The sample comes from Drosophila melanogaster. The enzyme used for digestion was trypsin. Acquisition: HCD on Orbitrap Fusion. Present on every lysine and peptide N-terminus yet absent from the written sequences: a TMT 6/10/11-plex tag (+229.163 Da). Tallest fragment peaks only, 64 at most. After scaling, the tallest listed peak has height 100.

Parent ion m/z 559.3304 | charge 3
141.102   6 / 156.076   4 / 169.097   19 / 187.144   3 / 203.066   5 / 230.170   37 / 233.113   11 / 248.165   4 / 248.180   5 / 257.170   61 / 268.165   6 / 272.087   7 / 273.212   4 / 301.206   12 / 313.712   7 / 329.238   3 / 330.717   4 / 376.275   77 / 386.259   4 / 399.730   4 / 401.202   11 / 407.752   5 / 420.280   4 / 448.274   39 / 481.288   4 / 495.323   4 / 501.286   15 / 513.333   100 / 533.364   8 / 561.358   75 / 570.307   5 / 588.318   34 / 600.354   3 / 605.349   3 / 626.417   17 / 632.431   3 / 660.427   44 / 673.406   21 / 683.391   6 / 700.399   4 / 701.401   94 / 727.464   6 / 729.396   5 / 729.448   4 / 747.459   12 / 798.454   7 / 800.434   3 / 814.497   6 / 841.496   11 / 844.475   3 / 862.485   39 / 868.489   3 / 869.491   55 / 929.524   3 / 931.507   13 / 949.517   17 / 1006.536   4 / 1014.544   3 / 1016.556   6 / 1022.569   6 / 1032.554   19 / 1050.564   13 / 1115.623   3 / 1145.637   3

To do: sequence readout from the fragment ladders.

The precursor is at m/z 559.3304, its charge is 3+, and its neutral mass is 1674.969 Da.

y series, C-terminal residue first, counted from water plus a proton (19.018):
y1 376.275: +357.257 = K(+229.16)
y2 513.333: +137.058 = H
y3 626.417: +113.084 = L/I
y4 727.464: +101.047 = T
y5 814.497: +87.033 = S
y6 929.524: +115.027 = D
y7 1016.556: +87.032 = S
y8 1115.623: +99.067 = V
Step from the last y ion to MH+: 560.35 = a gap, not read here

b series, N-terminal residue first, counted from a proton (1.007):
b1 301.206: +300.199 = A with the terminal +229.16
b2 448.274: +147.068 = F
b3 561.358: +113.084 = L/I
b4 660.427: +99.069 = V
b5 747.459: +87.032 = S
b6 862.485: +115.026 = D
b7 949.517: +87.032 = S
b8 1050.564: +101.047 = T
What is left from the last b ion to MH+ less water: 607.40 = a gap, not read here

So the match is AFIVSDSTIHK, and its mass works out to 1674.971 Da. The ladders do not distinguish L from I.

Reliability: 0.99
What each peak is:
internal SD 203.066
whole tag 230.170
y2(2+) 257.170
a1 273.212
b1 301.206
y3(2+) 313.712
y1 376.275
y5(2+) 407.752
a2 420.280
b2 448.274
y2-18 495.323
y2 513.333
a3 533.364
b3 561.358
y3 626.417
a4 632.431
b4 660.427
y4 727.464
b5-18 729.448
b5 747.459
y5 814.497
b6-18 844.475
b6 862.485
y6 929.524
b7-18 931.507
b7 949.517
y7 1016.556
a8 1022.569
b8-18 1032.554
b8 1050.564
y8 1115.623
b9-18 1145.637